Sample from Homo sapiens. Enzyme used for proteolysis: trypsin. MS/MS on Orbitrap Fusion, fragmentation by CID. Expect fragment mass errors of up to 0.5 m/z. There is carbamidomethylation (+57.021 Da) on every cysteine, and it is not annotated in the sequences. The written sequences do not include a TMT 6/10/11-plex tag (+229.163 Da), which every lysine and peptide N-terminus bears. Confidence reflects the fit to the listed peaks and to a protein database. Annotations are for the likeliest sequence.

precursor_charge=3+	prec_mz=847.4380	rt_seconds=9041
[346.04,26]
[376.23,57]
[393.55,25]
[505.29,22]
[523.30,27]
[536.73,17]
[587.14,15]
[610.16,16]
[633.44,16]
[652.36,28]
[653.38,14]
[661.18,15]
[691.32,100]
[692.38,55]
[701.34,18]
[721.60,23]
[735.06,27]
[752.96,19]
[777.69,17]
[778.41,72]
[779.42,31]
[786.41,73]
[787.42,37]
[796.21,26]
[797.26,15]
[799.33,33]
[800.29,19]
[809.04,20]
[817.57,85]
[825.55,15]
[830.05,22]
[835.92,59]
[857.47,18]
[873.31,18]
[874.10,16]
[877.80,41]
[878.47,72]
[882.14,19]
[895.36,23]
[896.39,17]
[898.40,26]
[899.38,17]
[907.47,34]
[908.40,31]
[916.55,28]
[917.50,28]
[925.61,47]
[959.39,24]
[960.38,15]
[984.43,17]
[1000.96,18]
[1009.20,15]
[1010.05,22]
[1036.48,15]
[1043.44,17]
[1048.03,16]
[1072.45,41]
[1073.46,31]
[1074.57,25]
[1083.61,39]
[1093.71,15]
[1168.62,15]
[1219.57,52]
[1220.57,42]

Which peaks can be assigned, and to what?
y1+ +K 376.23 | y2+ +F 523.30 | y4+ +PA 691.32 | y5+ +S 778.41 | y6+ +E 907.47 | y7+ +E 1036.48 | y10++ +GNN 661.18 | y11++ +F 735.06 | b4+ 701.34 | b6+ +EE 959.39 | b7+ +L 1072.45 | b8+ +F 1219.57 | b11++ +GNN 752.96 | b12++ +E 817.57 | b13++ +E 882.14 | b14++ +S 925.61 | y2-H2O+ 505.29 | b14-H2O++ 916.55 | y4+ iso1 692.38 | y5+ iso1 779.42 | b6+ iso1 960.38 | b7+ iso1 1073.46 | b8+ iso1 1220.57

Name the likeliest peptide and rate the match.
QTLEEELFGNNEESPAFK
Assignment confidence: confident, 99%
Could also be: n/a

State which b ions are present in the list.
b4, b6, b7, b8, b11, b12, b13 and b14.